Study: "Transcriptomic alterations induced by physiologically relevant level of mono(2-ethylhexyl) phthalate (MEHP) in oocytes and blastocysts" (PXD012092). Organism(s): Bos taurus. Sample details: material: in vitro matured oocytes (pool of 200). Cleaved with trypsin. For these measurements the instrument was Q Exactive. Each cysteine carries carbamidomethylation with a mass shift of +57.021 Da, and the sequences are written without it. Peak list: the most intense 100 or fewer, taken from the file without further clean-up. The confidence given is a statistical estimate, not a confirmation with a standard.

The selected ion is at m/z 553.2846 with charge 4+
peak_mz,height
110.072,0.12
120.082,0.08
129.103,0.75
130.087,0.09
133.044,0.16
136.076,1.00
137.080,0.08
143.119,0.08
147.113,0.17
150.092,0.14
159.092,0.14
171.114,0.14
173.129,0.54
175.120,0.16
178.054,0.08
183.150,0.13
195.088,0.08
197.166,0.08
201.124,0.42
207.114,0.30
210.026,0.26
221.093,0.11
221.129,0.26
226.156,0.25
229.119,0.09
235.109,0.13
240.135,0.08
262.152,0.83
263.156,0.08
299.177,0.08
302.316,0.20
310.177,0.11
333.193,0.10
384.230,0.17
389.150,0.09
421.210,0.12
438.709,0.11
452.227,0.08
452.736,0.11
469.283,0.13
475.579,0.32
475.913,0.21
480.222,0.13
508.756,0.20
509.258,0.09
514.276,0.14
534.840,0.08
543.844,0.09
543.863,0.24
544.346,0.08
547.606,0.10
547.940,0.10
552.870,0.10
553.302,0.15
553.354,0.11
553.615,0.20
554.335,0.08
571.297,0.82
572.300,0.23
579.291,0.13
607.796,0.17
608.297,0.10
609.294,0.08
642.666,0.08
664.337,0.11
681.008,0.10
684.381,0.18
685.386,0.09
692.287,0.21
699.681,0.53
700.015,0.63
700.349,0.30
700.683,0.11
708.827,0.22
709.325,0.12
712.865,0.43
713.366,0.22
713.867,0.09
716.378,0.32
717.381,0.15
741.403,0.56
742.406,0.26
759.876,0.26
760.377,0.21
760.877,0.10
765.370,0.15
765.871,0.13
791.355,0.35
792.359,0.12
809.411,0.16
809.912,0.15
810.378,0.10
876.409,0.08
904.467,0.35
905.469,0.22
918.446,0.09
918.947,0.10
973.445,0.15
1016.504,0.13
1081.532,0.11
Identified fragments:
110.072  immonium H
143.119  a2+
171.114  b2+
175.120  y1+
262.152  y2+
263.156  y2+ 13C
508.756  y9++
509.258  y9++ 13C
692.287  y6+
699.681  y20+++
700.015  y20+++ 13C
700.349  y20+++ 13C2
700.683  y20+++ 13C3
759.876  y14++
760.377  y14++ 13C
760.877  y14++ 13C2
791.355  y7+
792.359  y7+ 13C
809.411  y15++
809.912  y15++ 13C
1016.504  y9+
Top candidate: IGDLGHVTSISNPKVEEGDSR
Certainty: 99%
Calculated mass: 2209.0975 Da | Observed mass: 2209.109 Da | Stretches of unproven order: D3-H6, T8-N12, P13-K14, E16-D19